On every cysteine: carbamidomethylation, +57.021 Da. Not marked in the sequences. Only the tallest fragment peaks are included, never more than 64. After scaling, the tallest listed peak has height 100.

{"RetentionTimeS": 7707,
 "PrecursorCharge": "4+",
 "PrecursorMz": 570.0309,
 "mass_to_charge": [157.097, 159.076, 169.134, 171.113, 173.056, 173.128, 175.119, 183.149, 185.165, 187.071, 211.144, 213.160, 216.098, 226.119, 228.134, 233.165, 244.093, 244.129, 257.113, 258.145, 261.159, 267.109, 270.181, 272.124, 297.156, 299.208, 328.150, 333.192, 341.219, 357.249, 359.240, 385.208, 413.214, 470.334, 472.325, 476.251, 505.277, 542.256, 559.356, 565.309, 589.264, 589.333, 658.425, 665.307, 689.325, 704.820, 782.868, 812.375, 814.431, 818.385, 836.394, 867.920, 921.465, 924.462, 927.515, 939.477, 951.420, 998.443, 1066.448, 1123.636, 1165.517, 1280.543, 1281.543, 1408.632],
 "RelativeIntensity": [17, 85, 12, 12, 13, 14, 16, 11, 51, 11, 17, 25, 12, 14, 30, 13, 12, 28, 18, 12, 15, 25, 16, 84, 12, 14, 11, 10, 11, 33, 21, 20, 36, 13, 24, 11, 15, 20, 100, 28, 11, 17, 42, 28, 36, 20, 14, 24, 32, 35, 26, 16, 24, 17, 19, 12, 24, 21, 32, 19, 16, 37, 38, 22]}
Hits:
1. SADGVLVAGVKDVDDFFEHEK	99%
Modified residues: none
Monoisotopic mass: 2276.0961 Da
Precursor mass error: -0.7 ppm
Intensity explained: 43%
Bond coverage: 14 of 20
Measured neutral mass: 2276.094 Da
Order not shown by the fragments: S1-A2, D3-V5, G9-V10, H19-K21
Matched peaks:
b2: 159.076
internal VAG: 228.134
internal ADG: 244.093
y2-H2O: 258.145
internal GVL: 270.181
internal DGV: 272.124
internal LVAG: 341.219
internal DGVL: 385.208
y3: 413.214
y4: 542.256
y5: 689.325
y11++: 704.820
y13++: 782.868
y14++: 818.385
y6: 836.394
y15++: 867.920
y16++: 924.462
y7: 951.420
y8: 1066.448
y9: 1165.517
y10: 1280.543
y10 13C: 1281.543
y11: 1408.632

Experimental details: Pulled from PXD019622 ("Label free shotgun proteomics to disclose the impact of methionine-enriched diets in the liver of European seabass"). Source organism: Dicentrarchus labrax. Sample details: material: liver; time: 85 days of feeding. Digestion: trypsin. MS used: Q Exactive.